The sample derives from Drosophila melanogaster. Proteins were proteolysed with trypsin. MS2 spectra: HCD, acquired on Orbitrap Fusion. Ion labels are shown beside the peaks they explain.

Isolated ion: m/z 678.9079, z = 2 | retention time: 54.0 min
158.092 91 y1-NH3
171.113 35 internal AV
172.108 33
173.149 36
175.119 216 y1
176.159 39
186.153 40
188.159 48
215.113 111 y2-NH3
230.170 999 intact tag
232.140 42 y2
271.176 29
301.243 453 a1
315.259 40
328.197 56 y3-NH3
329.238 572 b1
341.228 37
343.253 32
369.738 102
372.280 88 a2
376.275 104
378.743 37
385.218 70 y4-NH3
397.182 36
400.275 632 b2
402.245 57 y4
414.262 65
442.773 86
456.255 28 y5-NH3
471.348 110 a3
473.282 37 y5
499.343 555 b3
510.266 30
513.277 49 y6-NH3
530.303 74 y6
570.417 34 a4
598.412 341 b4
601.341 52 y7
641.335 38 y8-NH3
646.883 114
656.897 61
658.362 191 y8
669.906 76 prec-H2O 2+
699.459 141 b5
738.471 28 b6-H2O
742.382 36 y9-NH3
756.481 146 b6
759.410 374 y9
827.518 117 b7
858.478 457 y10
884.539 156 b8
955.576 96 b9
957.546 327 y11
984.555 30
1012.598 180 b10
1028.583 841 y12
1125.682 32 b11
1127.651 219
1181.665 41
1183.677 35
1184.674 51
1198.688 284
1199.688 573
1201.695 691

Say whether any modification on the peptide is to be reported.
Yep: a TMT 6/10/11-plex tag on the N-terminus.

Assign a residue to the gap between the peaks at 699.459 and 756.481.
Gap: 57.022 | Match: glycine (G) | Residue mass: 57.021

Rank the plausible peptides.
- (+229.16)-VAVVTGAGAGLGR [99%]

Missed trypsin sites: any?
Missed sites: 0.